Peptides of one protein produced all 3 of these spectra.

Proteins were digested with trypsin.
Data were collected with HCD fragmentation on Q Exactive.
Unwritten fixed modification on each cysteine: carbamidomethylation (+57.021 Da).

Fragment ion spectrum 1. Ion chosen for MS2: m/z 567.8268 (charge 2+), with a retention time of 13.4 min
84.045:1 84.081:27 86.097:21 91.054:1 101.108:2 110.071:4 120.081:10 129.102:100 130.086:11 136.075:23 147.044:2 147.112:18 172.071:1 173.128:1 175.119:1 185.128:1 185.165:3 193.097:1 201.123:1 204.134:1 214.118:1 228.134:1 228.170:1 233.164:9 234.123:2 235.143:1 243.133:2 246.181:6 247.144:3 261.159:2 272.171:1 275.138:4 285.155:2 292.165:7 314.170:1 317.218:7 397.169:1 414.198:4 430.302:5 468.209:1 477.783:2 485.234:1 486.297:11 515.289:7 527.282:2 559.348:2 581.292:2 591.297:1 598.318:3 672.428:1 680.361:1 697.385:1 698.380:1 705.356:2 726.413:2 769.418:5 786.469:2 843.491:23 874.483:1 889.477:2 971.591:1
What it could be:
1. YKGNLEIAVK, 99%
Explained peaks:
y1: 147.112
y2: 246.181
y3: 317.218
y4: 430.302
y5: 559.348
y6: 672.428
y7: 786.469
y8: 843.491
y9: 971.591
y9^2+: 486.297
b2: 292.165
b6: 705.356
b8: 889.477
y1-H2O: 129.102
y1-NH3: 130.086
y2-H2O: 228.170
y9-NH3^2+: 477.783
b2-NH3: 275.138
internal-GN: 172.071
internal-IA: 185.128
internal-NL: 228.134
internal-LE: 243.133
internal-GNL: 285.155
internal-EIA: 314.170
internal-GNLE: 414.198
immonium E-H2O: 84.045
immonium K-NH3: 84.081
immonium L/I: 86.097
immonium K: 101.108
immonium Y: 136.075

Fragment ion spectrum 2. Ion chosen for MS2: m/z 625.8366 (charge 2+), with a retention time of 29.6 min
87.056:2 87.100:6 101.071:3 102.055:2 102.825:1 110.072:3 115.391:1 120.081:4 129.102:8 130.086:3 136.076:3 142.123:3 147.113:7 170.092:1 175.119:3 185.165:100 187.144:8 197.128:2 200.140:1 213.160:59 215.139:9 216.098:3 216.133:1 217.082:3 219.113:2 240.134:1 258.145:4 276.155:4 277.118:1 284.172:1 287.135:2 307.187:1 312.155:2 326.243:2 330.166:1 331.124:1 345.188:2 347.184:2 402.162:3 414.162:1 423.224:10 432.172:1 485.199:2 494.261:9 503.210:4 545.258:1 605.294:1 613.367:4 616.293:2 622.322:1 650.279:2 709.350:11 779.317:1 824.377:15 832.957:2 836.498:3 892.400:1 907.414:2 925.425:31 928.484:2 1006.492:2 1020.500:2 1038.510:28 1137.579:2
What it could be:
1. LVITDSQAFEK, 99%
Explained peaks:
y1: 147.113
y2: 276.155
y3: 423.224
y4: 494.261
y5: 622.322
y6: 709.350
y7: 824.377
y8: 925.425
y9: 1038.510
y10: 1137.579
b2: 213.160
b3: 326.243
y1-H2O: 129.102
y1-NH3: 130.086
y2-H2O: 258.145
y5-NH3: 605.294
y8-H2O: 907.414
y9-H2O: 1020.500
a2: 185.165
internal-IT-CO: 187.144
internal-IT-H2O: 197.128
internal-IT: 215.139
internal-SQ: 216.098
internal-TD: 217.082
internal-AF: 219.113
internal-FE: 277.118
internal-SQA: 287.135
internal-ITD-H2O: 312.155
internal-ITD: 330.166
internal-DSQ: 331.124
internal-DSQA: 402.162
internal-TDSQ: 432.172
immonium Q: 101.071
immonium E: 102.055
immonium F: 120.081

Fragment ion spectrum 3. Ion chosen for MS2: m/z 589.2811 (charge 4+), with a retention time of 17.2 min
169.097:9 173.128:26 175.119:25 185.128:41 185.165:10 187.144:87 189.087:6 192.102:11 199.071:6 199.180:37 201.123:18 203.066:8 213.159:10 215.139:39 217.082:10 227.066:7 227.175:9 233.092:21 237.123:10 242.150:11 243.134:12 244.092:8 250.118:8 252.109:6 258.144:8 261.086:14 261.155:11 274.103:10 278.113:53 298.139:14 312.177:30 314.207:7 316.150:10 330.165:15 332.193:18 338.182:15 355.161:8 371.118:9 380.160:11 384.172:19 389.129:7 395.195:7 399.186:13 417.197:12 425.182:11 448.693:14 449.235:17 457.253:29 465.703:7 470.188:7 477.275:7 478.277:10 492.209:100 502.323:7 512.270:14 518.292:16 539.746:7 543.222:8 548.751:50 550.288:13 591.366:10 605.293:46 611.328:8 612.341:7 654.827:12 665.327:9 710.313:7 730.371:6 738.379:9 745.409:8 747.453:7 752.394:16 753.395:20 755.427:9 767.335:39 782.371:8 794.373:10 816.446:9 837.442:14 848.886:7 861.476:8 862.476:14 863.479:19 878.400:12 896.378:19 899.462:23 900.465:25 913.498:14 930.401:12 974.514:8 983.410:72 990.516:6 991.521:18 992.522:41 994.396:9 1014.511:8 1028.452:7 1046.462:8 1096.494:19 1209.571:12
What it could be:
1. TLDSLQDGDTVLISEGCTHHR, 99%
Explained peaks:
y1: 175.119
y2: 312.177
y3: 449.235
y4: 550.288
y5: 710.313
y6: 767.335
y6^2+: 384.172
y7: 896.378
y7^2+: 448.693
y8: 983.410
y8^2+: 492.209
y9: 1096.494
y9^2+: 548.751
y10: 1209.571
y10^2+: 605.293
y11^2+: 654.827
y15^2+: 848.886
b2: 215.139
b3: 330.165
b4: 417.197
b10: 1046.462
y9-H2O^2+: 539.746
y14-H2O^2+: 782.371
b4-H2O: 399.186
b5-H2O: 512.270
b10-H2O: 1028.452
a2: 187.144
internal-SL-CO: 173.128
internal-VL-CO: 185.165
internal-DT-CO: 189.087
internal-DT-H2O: 199.071
internal-LI-CO: 199.180
internal-SL: 201.123
internal-DS: 203.066
internal-VL: 213.159
internal-DT: 217.082
internal-LI: 227.175
internal-LQ: 242.150
internal-QD: 244.092
internal-GDT: 274.103
internal-LDS-H2O: 298.139
internal-TVL: 314.207
internal-LDS: 316.150
internal-DGDT: 389.129

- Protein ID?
  Small GTP-binding protein (Cthe_0042, A3DBF4, Acetivibrio thermocellus).

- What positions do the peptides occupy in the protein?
  LVITDSQAFEK (238-248), YKGNLEIAVK (269-278), TLDSLQDGDTVLISEGCTHHR (282-302).

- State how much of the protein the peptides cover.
  Of the 400 residues in the protein, the peptides cover 42, or 10%.